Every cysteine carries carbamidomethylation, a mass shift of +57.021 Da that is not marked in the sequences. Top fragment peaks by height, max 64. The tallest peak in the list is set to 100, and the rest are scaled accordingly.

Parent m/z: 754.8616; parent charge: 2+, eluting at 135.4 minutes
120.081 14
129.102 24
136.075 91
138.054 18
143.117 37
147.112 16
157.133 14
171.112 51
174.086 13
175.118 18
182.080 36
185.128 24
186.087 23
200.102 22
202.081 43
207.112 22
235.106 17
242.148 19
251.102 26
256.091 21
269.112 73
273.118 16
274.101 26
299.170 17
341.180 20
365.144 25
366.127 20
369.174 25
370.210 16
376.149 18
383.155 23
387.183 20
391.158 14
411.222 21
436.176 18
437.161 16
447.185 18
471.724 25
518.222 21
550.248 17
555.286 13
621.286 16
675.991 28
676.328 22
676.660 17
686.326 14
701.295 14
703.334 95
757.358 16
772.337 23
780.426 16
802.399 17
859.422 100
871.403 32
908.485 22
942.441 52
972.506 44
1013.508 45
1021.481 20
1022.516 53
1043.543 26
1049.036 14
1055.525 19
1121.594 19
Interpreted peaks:
136.075 immonium Y
269.112 y2
942.441 b10
171.112 b2
143.117 a2
182.080 y1
871.403 b9
251.102 y2-H2O
365.144 y3-H2O
383.155 y3
772.337 b8
366.127 y3-NH3
1055.525 b11
242.148 b3
436.176 y4-H2O
299.170 internal VAQ
550.248 y5-NH3
273.118 internal ANS
370.210 b4
437.161 y4-NH3
621.286 y6-NH3
555.286 b6
Matches:
  AVAQGQCGVALANSY [very strong, 99%]
Chemical formula: C63H101N19O22S | Theoretical neutral mass: 1507.7089 Da | Mass error: -0.2 ppm | Bonds covered: 11 of 14 | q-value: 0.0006 | Order not shown by the fragments: A1-V2, G5-Q6, C7-G8

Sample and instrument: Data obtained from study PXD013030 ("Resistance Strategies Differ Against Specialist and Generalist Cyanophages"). Conditions of this sample: organism: Synechococcus; treatment: cyanophage infection. Peptides were generated by digestion with trypsin. For these measurements the instrument was Q Exactive and fragmentation was done by HCD.